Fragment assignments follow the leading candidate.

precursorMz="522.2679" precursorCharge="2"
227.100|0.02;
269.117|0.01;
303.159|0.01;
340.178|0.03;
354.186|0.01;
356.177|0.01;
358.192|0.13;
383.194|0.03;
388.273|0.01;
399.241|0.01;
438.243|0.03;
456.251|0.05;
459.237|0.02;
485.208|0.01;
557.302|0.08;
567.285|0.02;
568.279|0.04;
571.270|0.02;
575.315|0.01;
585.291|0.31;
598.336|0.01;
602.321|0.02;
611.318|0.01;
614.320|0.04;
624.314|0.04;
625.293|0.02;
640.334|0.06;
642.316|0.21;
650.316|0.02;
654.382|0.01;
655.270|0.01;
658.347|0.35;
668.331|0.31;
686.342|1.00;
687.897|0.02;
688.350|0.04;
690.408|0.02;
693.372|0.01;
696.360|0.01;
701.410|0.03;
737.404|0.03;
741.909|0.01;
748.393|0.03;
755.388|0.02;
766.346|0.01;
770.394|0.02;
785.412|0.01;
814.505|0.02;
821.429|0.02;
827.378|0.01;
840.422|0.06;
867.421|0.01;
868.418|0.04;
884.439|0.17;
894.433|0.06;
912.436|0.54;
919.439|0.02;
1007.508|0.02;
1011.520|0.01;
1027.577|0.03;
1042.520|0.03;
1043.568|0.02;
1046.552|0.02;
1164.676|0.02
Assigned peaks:
y3 +PEL: 358.19
y4 +T: 459.24
b3 +ERI: 399.24
b4 +G: 456.25
b5 +E: 585.29
b6 +T: 686.34
b8 +PE: 912.44
y3-H2O: 340.18
b2-NH3: 269.12
b4-H2O: 438.24
b5-H2O: 567.29
b5-NH3: 568.28
b6-H2O: 668.33
b7-NH3: 766.35
b7-H2O 2+: 383.19
b8-H2O: 894.43
a5: 557.30
a6: 658.35
a8: 884.44
internal PE: 227.10
Leading candidate: ERIGETPEL, high, 99%
PTMs: none | Chemical formula: C44H74N12O17 | Theoretical neutral mass: 1042.5295 Da | Error: -7.9 ppm | Matched intensity: 74% | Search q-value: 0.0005 | Protein: tRNA wybutosine-synthesizing protein 4 (LCMT2, O60294) | Location: 124-132

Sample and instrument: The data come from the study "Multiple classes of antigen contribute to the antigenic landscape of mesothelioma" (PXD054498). The sample was taken from Homo sapiens. The sample: material: pleural effusion cells; clinical group: epithelioid malignant pleural mesothelioma; extract: HLA class I peptides (W6/32 immunoprecipitation). The peptides were measured without protease digestion. The peptides were measured on Bruker Daltonics timsTOF series.